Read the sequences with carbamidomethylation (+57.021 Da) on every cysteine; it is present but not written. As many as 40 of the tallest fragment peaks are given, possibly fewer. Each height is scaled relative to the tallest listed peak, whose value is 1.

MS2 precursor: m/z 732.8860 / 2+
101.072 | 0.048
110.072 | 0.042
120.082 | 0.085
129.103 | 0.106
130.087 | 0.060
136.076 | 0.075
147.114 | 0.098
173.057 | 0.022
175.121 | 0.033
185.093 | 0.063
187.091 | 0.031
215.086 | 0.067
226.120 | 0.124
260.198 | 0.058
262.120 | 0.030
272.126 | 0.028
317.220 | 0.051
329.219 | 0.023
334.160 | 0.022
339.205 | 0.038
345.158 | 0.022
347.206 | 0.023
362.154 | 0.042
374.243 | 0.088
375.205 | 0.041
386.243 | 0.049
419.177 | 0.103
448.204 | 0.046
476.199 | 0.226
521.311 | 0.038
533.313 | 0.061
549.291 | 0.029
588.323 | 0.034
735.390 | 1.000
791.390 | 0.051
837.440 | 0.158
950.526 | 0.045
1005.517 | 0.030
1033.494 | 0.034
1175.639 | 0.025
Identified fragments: y1 +K (147.11), y2 +L (260.20), y7 (837.44), y8 +L (950.53), y10 +PQ (1175.64), y10 2+ (588.32), y1-H2O (129.10), y1-NH3 (130.09), b2-H2O (185.09), b3-H2O (272.13), immonium Q (101.07), immonium Y (136.08)
Rank 1: TTSPQLPSTEYLK [0.90]
Modifications: none | Precursor mass error: +4.6 ppm | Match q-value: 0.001 | From protein: Proline dehydrogenase (PUT1, A0A1D8PNH4) | Location: 65-77 | Observed mass: 1463.757 Da | Order taken from the database: T1-S3, P4-Q5, P7-Y11

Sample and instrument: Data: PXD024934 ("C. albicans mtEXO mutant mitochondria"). Species of origin: Candida albicans. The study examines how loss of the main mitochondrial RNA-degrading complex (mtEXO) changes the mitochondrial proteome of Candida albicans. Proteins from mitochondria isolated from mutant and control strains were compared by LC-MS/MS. Digestion was done with trypsin. How were the spectra acquired? On LTQ Orbitrap Elite, using HCD.